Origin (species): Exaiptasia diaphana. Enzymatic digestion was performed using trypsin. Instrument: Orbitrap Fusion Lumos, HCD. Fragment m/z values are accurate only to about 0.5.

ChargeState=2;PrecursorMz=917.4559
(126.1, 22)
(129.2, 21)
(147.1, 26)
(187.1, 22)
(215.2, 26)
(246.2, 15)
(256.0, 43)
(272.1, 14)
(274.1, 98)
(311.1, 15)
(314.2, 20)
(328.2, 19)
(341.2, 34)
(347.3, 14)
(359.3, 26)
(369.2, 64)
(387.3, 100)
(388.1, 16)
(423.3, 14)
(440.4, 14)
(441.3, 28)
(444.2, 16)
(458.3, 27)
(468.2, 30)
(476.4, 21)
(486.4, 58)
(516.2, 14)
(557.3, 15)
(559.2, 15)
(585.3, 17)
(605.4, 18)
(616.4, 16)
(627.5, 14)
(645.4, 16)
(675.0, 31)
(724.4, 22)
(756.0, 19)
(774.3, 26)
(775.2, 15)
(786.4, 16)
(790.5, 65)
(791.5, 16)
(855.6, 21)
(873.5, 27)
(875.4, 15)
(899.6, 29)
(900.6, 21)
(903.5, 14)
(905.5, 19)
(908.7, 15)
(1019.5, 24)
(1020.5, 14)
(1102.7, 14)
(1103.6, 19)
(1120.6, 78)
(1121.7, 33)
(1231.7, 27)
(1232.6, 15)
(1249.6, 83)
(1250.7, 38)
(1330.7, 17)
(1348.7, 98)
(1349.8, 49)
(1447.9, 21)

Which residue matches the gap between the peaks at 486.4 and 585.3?
The separation is 98.9, consistent with valine (V) at residue mass 99.1.

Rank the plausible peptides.
GDTLVVETNDGKEETVK
Assignment confidence: 0.99

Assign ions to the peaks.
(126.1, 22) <unknown>
(129.2, 21) <y1-18>
(147.1, 26) <y1>
(187.1, 22) <unknown>
(215.2, 26) <unknown>
(246.2, 15) <a3 or y2>
(256.0, 43) <b3-18>
(272.1, 14) <unknown>
(274.1, 98) <b3>
(311.1, 15) <unknown>
(314.2, 20) <unknown>
(328.2, 19) <unknown>
(341.2, 34) <unknown>
(347.3, 14) <y3>
(359.3, 26) <unknown>
(369.2, 64) <b4-18>
(387.3, 100) <b4>
(388.1, 16) <b4 M+1>
(423.3, 14) <unknown>
(440.4, 14) <unknown>
(441.3, 28) <unknown>
(444.2, 16) <unknown>
(458.3, 27) <a5 or y4-18>
(468.2, 30) <b5-18>
(476.4, 21) <y4>
(486.4, 58) <b5>
(516.2, 14) <unknown>
(557.3, 15) <unknown>
(559.2, 15) <unknown>
(585.3, 17) <b6>
(605.4, 18) <y5>
(616.4, 16) <unknown>
(627.5, 14) <unknown>
(645.4, 16) <unknown>
(675.0, 31) <y12^2>
(724.4, 22) <y13^2>
(756.0, 19) <unknown>
(774.3, 26) <unknown>
(775.2, 15) <unknown>
(786.4, 16) <unknown>
(790.5, 65) <y7>
(791.5, 16) <y7 M+1>
(855.6, 21) <unknown>
(873.5, 27) <unknown>
(875.4, 15) <unknown>
(899.6, 29) <unknown>
(900.6, 21) <unknown>
(903.5, 14) <unknown>
(905.5, 19) <y8>
(908.7, 15) <p-18^2>
(1019.5, 24) <y9>
(1020.5, 14) <y9 M+1>
(1102.7, 14) <unknown>
(1103.6, 19) <y10-17>
(1120.6, 78) <y10>
(1121.7, 33) <y10 M+1>
(1231.7, 27) <y11-18>
(1232.6, 15) <unknown>
(1249.6, 83) <y11>
(1250.7, 38) <y11 M+1>
(1330.7, 17) <y12-18 or a13>
(1348.7, 98) <y12>
(1349.8, 49) <y12 M+1>
(1447.9, 21) <y13>

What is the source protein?
Myosin heavy chain (A0A913XA98), residues 50 to 66; the same sequence is also encoded elsewhere (other genes: 1).

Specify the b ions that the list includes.
b3, b4, b5 and b6.

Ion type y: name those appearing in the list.
y1, y3, y4, y5, y7, y8, y9, y10, y11, y12 and y13.